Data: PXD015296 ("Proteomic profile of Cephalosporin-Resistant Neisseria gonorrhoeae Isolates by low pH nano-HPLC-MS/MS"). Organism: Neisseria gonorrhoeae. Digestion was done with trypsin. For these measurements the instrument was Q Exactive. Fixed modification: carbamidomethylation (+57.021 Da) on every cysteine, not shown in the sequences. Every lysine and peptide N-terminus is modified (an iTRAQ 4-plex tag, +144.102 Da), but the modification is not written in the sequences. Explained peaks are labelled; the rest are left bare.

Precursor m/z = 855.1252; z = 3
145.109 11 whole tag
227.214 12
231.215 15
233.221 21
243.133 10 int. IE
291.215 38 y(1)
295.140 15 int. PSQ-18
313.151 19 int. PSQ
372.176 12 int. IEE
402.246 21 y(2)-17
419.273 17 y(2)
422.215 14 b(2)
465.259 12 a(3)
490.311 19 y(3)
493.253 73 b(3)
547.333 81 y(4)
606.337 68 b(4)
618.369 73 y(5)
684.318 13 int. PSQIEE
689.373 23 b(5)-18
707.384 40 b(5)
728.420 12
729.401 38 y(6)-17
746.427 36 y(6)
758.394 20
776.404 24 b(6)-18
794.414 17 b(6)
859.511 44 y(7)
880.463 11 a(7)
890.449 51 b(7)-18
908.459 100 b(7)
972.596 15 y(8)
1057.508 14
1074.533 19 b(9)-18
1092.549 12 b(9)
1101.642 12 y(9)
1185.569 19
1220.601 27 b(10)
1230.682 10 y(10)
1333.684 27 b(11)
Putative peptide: YNALTSNPSQIEEILQAGAQK (confidence 99%)
Mods: only the fixed ones
Formula: C106[13C]6H183N29[15N]2O37
Explained intensity: 90%
Bond coverage: 18 of 20
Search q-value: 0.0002
Measured neutral mass: 2562.354 Da
Order not shown by the fragments: Y1-N2, P8-S9